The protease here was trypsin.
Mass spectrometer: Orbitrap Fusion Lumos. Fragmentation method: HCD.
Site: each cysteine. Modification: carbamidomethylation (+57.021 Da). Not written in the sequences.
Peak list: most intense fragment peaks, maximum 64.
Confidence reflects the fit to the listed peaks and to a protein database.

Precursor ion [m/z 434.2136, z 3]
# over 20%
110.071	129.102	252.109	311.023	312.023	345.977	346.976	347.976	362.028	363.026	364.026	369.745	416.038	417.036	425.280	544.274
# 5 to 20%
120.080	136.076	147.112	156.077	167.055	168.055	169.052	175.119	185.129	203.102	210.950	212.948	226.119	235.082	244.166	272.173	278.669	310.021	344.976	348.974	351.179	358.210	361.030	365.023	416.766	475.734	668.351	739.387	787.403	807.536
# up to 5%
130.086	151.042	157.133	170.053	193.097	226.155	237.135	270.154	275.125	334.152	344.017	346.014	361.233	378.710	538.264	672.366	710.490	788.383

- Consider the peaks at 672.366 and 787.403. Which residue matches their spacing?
  A residue mass of 115.027, that of aspartate (D), matches the observed gap of 115.037.

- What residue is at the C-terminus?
  Lysine (K)

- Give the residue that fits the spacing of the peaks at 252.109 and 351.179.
  They sit 99.070 apart, and that matches valine (V) (residue mass 99.068).

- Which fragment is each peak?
  147.112  y1 +K
244.166  y2 +P
358.210  y4 +GG
544.274  y6 +GE
672.366  y7 +K
787.403  y8 +D
475.734  y9^2+ +Y
252.109  b2 +NH
351.179  b3 +V
129.102  y1-H2O
130.086  y1-NH3
226.155  y2-H2O
235.082  b2-NH3
334.152  b3-NH3
110.071  H immonium
136.076  Y immonium

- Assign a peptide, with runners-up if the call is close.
  NHVYDKGEGGPK - secure

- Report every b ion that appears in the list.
  b2 and b3.

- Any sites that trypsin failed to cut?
  1, after K6.